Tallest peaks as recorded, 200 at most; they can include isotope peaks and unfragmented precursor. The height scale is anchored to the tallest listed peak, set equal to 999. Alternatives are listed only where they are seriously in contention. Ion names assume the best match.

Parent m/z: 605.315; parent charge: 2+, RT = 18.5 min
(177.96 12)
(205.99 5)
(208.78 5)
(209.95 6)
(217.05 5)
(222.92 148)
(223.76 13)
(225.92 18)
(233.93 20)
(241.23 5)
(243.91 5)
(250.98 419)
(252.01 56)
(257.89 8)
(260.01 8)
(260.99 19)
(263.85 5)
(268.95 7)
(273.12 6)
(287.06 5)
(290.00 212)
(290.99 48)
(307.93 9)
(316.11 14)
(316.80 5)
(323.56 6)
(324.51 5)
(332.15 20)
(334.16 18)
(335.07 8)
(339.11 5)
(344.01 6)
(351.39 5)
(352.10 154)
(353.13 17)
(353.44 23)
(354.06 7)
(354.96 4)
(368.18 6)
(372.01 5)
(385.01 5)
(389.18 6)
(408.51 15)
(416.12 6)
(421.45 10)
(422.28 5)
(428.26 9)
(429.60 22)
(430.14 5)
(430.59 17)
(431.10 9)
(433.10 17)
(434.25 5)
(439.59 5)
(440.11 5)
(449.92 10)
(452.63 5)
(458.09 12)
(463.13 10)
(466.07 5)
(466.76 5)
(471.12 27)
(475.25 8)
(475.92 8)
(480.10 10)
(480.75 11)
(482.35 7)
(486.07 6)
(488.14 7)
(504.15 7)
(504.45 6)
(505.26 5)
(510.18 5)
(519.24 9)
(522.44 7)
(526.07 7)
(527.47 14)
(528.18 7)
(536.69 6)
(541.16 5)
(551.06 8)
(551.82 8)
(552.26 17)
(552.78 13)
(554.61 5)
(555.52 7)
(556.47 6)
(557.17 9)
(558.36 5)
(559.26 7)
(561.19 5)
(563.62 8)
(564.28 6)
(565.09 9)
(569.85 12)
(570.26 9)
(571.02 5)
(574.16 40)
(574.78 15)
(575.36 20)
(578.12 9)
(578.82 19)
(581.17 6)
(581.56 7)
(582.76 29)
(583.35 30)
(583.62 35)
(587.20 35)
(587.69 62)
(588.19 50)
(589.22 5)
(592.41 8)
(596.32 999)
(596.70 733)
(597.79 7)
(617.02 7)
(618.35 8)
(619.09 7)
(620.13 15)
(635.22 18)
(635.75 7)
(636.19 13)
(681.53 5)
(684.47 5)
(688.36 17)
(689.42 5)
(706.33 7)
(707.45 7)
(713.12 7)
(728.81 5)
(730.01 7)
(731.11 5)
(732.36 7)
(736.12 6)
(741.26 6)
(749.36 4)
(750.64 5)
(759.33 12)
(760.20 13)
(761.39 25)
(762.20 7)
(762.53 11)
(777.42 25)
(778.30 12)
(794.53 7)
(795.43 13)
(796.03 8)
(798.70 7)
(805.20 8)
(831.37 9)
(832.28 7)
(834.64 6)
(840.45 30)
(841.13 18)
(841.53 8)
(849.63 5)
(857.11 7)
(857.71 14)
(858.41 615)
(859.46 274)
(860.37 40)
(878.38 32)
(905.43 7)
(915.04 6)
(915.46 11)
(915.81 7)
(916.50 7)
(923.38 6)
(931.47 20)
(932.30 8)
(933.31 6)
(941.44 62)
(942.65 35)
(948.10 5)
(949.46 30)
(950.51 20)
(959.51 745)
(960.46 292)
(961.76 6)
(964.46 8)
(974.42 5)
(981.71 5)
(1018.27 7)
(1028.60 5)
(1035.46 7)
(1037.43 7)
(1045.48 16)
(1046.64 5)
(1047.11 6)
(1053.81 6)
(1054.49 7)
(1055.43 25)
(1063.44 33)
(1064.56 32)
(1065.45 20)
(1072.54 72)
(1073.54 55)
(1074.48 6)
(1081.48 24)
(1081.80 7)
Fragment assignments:
  332.15 y3
  761.39 y8
  858.41 y9
  429.60 y9(2+)
  959.51 y10
  1072.54 y11
  250.98 b2
  352.10 b3
  777.42 b8
  878.38 b9
  949.46 b10
  1063.44 b11
  840.45 y9-H2O
  941.44 y10-H2O
  1055.43 y11-NH3
  222.92 a2
  596.32 parent-H2O(2+)
  353.13 b3+i
  762.20 y8+i
  778.30 b8+i
  859.46 y9+i
  950.51 b10+i
  960.46 y10+i
  1073.54 y11+i
Proposed peptide: HLTPGEAATANK [0.99]
PTMs: none | Molecular formula: C51H84N16O18 | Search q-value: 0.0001 | Measured neutral mass: 1208.615 Da | Residues whose order the peaks leave open: G5-A8

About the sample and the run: The sample derives from Rhizobium cf. leguminosarum. Conditions of this sample: material: whole cell lysate; treatment: sulfoquinovose. The proteins had been digested by trypsin. Fragmentation by CID; spectra measured on LTQ Orbitrap Elite. Fragment tolerance: 0.5 m/z.